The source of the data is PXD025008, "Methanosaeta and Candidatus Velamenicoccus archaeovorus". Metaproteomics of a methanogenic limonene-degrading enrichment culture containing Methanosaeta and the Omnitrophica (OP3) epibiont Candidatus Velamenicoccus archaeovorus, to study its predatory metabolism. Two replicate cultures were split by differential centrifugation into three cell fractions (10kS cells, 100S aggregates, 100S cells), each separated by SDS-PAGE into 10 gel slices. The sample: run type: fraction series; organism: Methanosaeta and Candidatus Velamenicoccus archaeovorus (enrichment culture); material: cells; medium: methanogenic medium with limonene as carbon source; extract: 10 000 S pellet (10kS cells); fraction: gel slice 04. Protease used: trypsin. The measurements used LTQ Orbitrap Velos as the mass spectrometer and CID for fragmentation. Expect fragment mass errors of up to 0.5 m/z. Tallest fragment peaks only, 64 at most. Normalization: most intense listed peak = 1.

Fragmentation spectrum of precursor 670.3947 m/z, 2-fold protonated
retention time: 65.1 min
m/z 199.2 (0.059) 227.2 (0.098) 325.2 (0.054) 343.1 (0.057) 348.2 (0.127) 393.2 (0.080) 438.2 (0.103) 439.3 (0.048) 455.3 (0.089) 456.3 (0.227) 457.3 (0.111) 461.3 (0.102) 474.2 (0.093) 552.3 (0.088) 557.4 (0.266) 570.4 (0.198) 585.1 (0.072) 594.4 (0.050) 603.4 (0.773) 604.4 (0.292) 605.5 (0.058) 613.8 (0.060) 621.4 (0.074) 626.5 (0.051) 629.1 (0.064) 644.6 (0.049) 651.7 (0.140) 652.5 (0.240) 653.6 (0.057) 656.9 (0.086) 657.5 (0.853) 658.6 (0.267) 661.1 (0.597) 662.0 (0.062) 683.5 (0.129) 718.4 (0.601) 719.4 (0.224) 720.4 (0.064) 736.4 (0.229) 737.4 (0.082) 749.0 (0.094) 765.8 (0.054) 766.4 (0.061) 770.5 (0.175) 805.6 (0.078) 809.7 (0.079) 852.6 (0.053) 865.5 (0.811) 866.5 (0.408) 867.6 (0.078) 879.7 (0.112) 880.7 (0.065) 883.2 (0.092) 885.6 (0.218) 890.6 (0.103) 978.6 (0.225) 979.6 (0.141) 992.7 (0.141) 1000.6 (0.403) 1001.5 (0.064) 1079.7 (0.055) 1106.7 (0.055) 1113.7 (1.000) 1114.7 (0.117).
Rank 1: LILDDLPVINSK, almost certain, 99%
Explained intensity: 45% | Bond coverage: 8 of 11 | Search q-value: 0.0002 | Observed mass: 1338.775 Da | Residues whose order the peaks leave open: P7-V8, S11-K12
Ions assigned: y3 348.2 | y4 461.3 | y6 657.5 | y7 770.5 | y8 885.6 | y9 1000.6 | y10 1113.7 | y10^2 557.4 | b2 227.2 | b4 455.3 | b5 570.4 | b6 683.5 | b8 879.7 | b9 992.7 | b10 1106.7 | b5-H2O 552.3 | a2 199.2 | p-H2O^2 661.1 | y6 13C 658.6 | b8 13C 880.7 | y9 13C 1001.5 | y10 13C 1114.7